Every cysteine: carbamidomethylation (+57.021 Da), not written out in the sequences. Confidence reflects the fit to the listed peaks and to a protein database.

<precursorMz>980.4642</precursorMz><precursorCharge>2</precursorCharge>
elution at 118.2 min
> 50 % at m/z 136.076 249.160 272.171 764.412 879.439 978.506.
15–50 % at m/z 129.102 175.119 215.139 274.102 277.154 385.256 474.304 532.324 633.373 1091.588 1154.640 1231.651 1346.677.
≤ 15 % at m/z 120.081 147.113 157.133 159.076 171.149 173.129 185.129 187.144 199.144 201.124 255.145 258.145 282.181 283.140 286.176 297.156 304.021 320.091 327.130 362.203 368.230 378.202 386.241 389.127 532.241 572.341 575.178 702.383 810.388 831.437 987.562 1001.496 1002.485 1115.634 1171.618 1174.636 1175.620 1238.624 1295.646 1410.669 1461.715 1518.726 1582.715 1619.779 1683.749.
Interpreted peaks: y7 = 879.439, a2 = 249.160, y2 = 272.171, y8 = 978.506, immonium Y = 136.076, y6 = 764.412, b2 = 277.154, y9 = 1091.588, y11-CH4SO = 1231.651, y5 = 633.373, y12-CH4SO = 1346.677, y4 = 532.324, y3 = 385.256, internal-TGD = 274.102, internal-LT = 215.139, y1 = 175.119, y14-CH4SO = 1518.726, y12 = 1410.669, immonium F = 120.081, internal-LT-CO = 187.144, y11 = 1295.646, y15-CH4SO = 1619.779, y2-NH3 = 255.145, y10 = 1238.624, internal-N(+0.98)GM(+15.99) = 320.091, internal-TG = 159.076, internal-TGDN(+0.98) = 389.127, b5-H2O = 532.241, b3 = 378.202, y14 = 1582.715, y3-NH3 = 368.230
Interpretation: YLTGDN(+0.98)GM(+15.99)LVDMTFLPR - 99%
PTMs: deamidation on N6 and oxidation on M8
Elemental formula: C86H134N20O28S2
Error: +1.1 ppm
Neutral mass: 1958.914 Da
Residues whose order the peaks leave open: Y1-L2, G4-D5

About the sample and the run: The material is from Helicobacter cinaedi CCUG 18818 = ATCC BAA-847. Recorded for this sample: strain: ATCC BAA-847. For digestion, trypsin was used. Source instrument: Q Exactive HF.